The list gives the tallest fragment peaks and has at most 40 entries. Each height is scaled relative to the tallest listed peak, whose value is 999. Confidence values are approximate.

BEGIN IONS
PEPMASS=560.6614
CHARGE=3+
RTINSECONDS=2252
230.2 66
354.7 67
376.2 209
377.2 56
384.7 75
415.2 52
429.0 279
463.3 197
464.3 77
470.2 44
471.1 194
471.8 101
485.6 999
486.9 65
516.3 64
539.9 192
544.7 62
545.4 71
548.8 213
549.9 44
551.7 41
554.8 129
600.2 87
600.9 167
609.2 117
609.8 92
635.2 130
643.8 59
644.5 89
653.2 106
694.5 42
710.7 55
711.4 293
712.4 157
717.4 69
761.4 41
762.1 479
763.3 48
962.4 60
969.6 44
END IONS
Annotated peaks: 376.2 -> y1; 463.3 -> y2; 711.4 -> y4; 429.0 -> b6^2; 969.6 -> b7; 485.6 -> b7^2; 609.2 -> b9^2; 653.2 -> b10^2; 694.5 -> y4-NH3; 643.8 -> b10-H2O^2; 554.8 -> precursor-H2O^3; 377.2 -> y1 iso1; 464.3 -> y2 iso1; 712.4 -> y4 iso1
Peptide matches:
* [TMT6plex]-AHVGDFIFTSK[TMT6plex] 85%
Modifications: a TMT 6/10/11-plex tag on the N-terminus and a TMT 6/10/11-plex tag on K11
Precursor error: +10.4 ppm
Backbone bonds with an ion: 4 of 10
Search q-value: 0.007
Protein: Beta sliding clamp (dnaN, P0A990)
Residues the ladder does not order: A1-F6, F8-T9

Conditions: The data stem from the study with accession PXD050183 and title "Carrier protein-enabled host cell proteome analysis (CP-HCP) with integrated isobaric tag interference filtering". The sample originates from Escherichia coli. Experimental condition: strain: DH5-alpha; material: cell lysate digest; medium: LB broth. The proteins underwent trypsin digestion. Note that the data were acquired on Orbitrap Fusion with CID fragmentation. Fragment m/z values are accurate only to about 0.5.